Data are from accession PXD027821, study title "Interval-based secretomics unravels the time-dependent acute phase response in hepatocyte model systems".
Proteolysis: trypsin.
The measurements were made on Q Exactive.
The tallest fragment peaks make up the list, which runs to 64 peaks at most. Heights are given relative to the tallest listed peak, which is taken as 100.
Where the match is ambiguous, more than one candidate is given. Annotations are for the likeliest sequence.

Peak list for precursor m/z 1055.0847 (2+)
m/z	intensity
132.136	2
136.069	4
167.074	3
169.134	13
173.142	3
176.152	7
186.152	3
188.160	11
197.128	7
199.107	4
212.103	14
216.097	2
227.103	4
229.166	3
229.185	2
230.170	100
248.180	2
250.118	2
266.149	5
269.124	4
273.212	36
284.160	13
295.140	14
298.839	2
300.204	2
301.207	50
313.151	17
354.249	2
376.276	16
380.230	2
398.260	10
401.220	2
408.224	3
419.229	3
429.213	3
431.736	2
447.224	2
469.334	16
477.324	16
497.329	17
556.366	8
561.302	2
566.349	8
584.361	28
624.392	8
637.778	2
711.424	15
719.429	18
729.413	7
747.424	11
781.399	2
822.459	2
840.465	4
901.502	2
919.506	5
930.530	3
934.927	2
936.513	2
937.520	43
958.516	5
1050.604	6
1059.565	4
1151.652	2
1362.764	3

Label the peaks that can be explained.
  169.134 internal PV-28
  197.128 internal PV
  199.107 internal PE-28
  212.103 internal PN
  216.097 internal NT
  227.103 internal PE
  230.170 cleaved tag
  266.149 internal PVS-18
  273.212 a1
  284.160 internal PVS
  295.140 internal PNT-18
  301.207 b1
  313.151 internal PNT
  376.276 y1
  398.260 b2
  447.224 internal PVSY
  469.334 a3
  477.324 y2
  497.329 b3
  556.366 a4
  566.349 b4-18
  584.361 b4
  624.392 y3
  711.424 y4
  719.429 a5
  729.413 b5-18
  747.424 b5
  822.459 y5-18
  840.465 y5
  919.506 y6-18
  930.530 a7
  937.520 y6
  958.516 b7
  1050.604 y7
  1059.565 b8
  1151.652 y8

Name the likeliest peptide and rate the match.
[+229.1629]-APVSYPNTLPESFTK[+229.1629]
Match confidence: confident, 99%

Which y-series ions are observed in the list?
y1, y2, y3, y4, y5, y6, y7 and y8.

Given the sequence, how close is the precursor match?
That is an error of -0.5 ppm, since the calculated m/z is 1055.0853.